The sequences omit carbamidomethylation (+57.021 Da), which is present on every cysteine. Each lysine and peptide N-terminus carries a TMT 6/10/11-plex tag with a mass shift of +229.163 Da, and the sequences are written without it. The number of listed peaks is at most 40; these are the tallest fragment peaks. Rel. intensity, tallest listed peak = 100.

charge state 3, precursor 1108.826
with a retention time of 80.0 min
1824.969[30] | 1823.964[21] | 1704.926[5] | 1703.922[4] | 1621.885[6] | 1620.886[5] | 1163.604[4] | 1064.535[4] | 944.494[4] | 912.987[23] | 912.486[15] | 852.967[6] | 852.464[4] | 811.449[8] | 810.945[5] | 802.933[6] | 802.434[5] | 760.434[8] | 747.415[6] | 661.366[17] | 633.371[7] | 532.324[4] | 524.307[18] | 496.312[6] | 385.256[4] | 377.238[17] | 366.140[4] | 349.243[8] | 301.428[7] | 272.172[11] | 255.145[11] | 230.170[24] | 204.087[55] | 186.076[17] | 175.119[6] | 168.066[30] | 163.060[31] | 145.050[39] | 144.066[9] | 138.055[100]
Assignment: FFHVN(+1702.58)GSAFLPR with an M+1 precursor
Chance of being right: 0.90
PTMs: an N-glycan of composition HexNAc2Hex8 on N5 | Monoisotopic mass: 3322.4589 Da | Cleavages seen: 9 of 11 | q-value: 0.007 | Protein: BTB/POZ domain-containing protein 17 (Btbd17, Q9DB72) | Position in protein: 303-314 | Protein's organism: Mus musculus | Measured neutral mass: 3323.456 Da (M+1 peak)
Ion assignments:
1824.969[30] [Y1 M+1] | 1823.964[21] [Y1] | 1704.926[5] [unassigned] | 1703.922[4] [unassigned] | 1621.885[6] [Y0 M+1] | 1620.886[5] [Y0] | 1163.604[4] [unassigned] | 1064.535[4] [unassigned] | 944.494[4] [unassigned] | 912.987[23] [Y1²⁺ M+1] | 912.486[15] [Y1²⁺] | 852.967[6] [unassigned] | 852.464[4] [unassigned] | 811.449[8] [Y0²⁺ M+1] | 810.945[5] [Y0²⁺] | 802.933[6] [unassigned] | 802.434[5] [unassigned] | 760.434[8] [b4] | 747.415[6] [y7] | 661.366[17] [b3] | 633.371[7] [a3] | 532.324[4] [y4] | 524.307[18] [b2] | 496.312[6] [a2] | 385.256[4] [y3] | 377.238[17] [b1] | 366.140[4] [ox HexHexNAc] | 349.243[8] [a1] | 301.428[7] [unassigned] | 272.172[11] [y2] | 255.145[11] [y2-NH3] | 230.170[24] [intact tag] | 204.087[55] [ox HexNAc] | 186.076[17] [ox HexNAc-H2O] | 175.119[6] [y1] | 168.066[30] [ox HexNAc-2H2O] | 163.060[31] [unassigned] | 145.050[39] [unassigned] | 144.066[9] [ox HexNAc fragment] | 138.055[100] [ox HexNAc fragment]

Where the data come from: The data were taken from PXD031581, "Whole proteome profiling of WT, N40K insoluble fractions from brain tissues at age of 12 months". Origin (species): Mus musculus. Recorded for this sample: run type: fraction series; material: hippocampus; time: 12 months of age; extract: RIPA-insoluble fraction (8 M urea, 2% SDS); tmt mix: wild type and N40K transgenic; fraction: 29. Proteolysis: trypsin. The fragmentation method was HCD, and the measurements were made on Q Exactive HF.